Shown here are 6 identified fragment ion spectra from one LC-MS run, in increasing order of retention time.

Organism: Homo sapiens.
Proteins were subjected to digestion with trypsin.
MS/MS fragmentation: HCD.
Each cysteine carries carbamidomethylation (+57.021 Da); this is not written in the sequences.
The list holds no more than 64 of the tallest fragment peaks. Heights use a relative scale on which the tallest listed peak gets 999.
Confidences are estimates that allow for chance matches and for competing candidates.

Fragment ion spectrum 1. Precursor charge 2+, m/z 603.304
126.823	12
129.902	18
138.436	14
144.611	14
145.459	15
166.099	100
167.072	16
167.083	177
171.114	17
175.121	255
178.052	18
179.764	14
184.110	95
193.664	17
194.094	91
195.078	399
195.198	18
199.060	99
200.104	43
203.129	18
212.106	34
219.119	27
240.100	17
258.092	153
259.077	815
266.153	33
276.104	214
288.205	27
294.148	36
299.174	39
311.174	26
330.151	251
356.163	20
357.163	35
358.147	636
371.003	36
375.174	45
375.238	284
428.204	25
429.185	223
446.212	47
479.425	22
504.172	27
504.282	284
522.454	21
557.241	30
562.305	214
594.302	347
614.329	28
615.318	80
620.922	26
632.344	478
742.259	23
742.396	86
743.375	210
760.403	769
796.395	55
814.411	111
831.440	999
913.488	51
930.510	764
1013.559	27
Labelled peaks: 175.12 is y1, 288.21 is y2, 375.24 is y3, 504.28 is y4, 632.34 is y5, 760.40 is y6, 831.44 is y7, 930.51 is y8, 276.10 is b2, 375.17 is b3, 446.21 is b4, 614.33 is y5-H2O, 615.32 is y5-NH3, 742.40 is y6-H2O, 743.38 is y6-NH3, 814.41 is y7-NH3, 913.49 is y8-NH3, 212.11 is b2-CH4SO, 258.09 is b2-H2O, 259.08 is b2-NH3, 311.17 is b3-CH4SO, 357.16 is b3-H2O, 358.15 is b3-NH3, 428.20 is b4-H2O, 429.19 is b4-NH3, 557.24 is b5-NH3, 594.30 is prec-H2O++, 171.11 is internal-VA, 200.10 is internal-AQ, 299.17 is internal-VAQ
Sequence: QM[Oxidation]VAQQESIR
Probability correct: 99%
PTMs: oxidation on M2
Intensity explained: 78%
Species: Homo sapiens
Observed mass: 1204.593 Da

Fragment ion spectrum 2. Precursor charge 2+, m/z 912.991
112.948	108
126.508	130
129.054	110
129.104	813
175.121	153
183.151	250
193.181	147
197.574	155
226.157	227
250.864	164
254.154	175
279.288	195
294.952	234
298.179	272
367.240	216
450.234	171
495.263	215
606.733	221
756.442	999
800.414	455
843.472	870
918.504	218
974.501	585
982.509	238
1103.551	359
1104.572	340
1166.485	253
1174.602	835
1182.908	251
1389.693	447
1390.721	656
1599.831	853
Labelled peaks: 175.12 is y1, 756.44 is y8, 843.47 is y9, 974.50 is y10, 1103.55 is y11, 1174.60 is y12, 1389.69 is y14, 1599.83 is y16, 800.41 is y16++, 226.16 is b2, 982.51 is b9, 298.18 is internal-PLS
Sequence: PKPLSQAEMSPAASAAIR
Probability correct: 90%
PTMs: none
Intensity explained: 56%
Species: Homo sapiens
Observed mass: 1823.967 Da

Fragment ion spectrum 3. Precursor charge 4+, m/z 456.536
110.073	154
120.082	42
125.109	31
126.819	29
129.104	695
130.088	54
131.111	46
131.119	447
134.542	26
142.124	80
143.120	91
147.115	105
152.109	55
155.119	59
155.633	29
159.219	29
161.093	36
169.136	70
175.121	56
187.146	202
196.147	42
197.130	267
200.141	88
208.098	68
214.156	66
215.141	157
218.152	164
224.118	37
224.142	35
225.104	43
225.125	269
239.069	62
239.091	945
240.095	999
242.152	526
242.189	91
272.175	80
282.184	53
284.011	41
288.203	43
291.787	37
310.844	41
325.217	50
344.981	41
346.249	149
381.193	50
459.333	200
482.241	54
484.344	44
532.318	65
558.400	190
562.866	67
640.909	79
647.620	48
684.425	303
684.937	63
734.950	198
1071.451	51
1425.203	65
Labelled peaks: 147.12 is y1, 218.15 is y2, 346.25 is y3, 459.33 is y4, 558.40 is y5, 562.87 is y10++, 640.91 is y12++, 684.43 is y13++, 734.95 is y14++, 242.15 is b2, 129.10 is y1-H2O, 130.09 is y1-NH3, 200.14 is y2-H2O, 224.14 is b2-H2O, 225.13 is b2-NH3, 214.16 is a2, 381.19 is internal-SGVH, 110.07 is immonium H
Sequence: LQLTSGVHSTIKVIKAK
Probability correct: 99%
PTMs: none
Intensity explained: 41%
Species: Homo sapiens
Observed mass: 1822.115 Da

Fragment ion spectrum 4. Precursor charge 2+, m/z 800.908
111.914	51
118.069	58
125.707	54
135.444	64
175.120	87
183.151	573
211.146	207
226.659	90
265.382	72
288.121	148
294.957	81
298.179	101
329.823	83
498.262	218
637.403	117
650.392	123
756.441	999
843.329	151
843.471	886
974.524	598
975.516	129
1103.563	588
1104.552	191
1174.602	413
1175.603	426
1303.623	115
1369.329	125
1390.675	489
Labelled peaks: 175.12 is y1, 756.44 is y8, 843.47 is y9, 974.52 is y10, 1103.56 is y11, 1174.60 is y12, 1390.68 is y14, 211.15 is b2, 298.18 is b3, 498.26 is b5, 183.15 is a2, 288.12 is internal-SQ[Deamidated]A, 1175.60 is y12 isotope
Sequence: PLSQ[Deamidated]AEMSPAASAAIR
Probability correct: 99%
PTMs: deamidation on Q4
Intensity explained: 79%
Species: Homo sapiens
Observed mass: 1599.801 Da

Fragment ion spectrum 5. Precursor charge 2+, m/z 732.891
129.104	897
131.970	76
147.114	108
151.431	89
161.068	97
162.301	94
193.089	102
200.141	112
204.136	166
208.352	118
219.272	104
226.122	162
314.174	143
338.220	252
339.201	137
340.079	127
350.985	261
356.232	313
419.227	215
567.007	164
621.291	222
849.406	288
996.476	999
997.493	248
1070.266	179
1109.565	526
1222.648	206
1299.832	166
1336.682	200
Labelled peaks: 147.11 is y1, 204.14 is y2, 419.23 is y4, 621.29 is y6, 849.41 is y8, 996.48 is y9, 1109.57 is y10, 1222.65 is y11, 1336.68 is y12, 356.23 is b3, 129.10 is y1-H2O, 226.12 is b2-NH3, 338.22 is b3-H2O, 339.20 is b3-NH3
Sequence: KNILFDLSDNTGK
Probability correct: 99%
PTMs: none
Intensity explained: 69%
Species: Homo sapiens
Observed mass: 1463.767 Da

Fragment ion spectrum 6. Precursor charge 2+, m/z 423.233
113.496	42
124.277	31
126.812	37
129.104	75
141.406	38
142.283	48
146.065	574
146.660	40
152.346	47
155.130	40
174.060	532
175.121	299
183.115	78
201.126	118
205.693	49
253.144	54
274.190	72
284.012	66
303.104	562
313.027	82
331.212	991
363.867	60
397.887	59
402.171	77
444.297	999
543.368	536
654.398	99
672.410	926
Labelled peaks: 175.12 is y1, 274.19 is y2, 331.21 is y3, 444.30 is y4, 543.37 is y5, 672.41 is y6, 174.06 is b1, 303.10 is b2, 402.17 is b3, 654.40 is y6-H2O, 146.07 is a1
Sequence: [Acetyl]-MEVLGVR
Probability correct: 99%
PTMs: acetylation on the N-terminus
Intensity explained: 85%
Species: Homo sapiens
Observed mass: 844.451 Da